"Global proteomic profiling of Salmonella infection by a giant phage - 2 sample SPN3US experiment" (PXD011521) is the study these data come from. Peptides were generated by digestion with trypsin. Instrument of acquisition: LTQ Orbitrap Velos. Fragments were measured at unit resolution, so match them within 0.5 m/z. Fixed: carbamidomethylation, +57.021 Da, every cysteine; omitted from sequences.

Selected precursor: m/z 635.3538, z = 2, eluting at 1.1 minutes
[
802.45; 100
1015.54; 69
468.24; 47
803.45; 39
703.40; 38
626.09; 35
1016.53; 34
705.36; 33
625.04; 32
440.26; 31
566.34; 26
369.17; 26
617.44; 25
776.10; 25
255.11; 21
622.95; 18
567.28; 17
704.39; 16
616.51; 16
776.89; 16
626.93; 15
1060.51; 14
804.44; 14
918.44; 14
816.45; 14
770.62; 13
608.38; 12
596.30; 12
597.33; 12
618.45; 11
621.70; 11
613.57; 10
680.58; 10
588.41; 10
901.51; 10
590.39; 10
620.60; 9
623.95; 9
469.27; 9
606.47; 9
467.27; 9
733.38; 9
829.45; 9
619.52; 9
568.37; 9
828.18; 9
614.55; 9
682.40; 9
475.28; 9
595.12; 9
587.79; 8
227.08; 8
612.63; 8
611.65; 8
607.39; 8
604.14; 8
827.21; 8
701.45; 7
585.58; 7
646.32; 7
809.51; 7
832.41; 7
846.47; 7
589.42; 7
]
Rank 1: (+26)-VEGGVVDLNTLK
Certainty: 85%
Could also be: none found
Modifications: an acetaldehyde adduct on the N-terminus; Monoisotopic mass: 1268.6976 Da; Mass error: -3.6 ppm; Intensity explained: 47%; Precursor neutral mass: 1268.693 Da
Peak labels: 475.28 is y4; 588.41 is y5; 703.40 is y6; 802.45 is y7; 901.51 is y8; 1015.54 is y10; 255.11 is b2; 369.17 is b4; 468.24 is b5; 682.40 is b7; 227.08 is a2; 440.26 is a5; 626.09 is precursor-H2O++; 469.27 is b5 isotope; 704.39 is y6 isotope; 803.45 is y7 isotope; 1016.53 is y10 isotope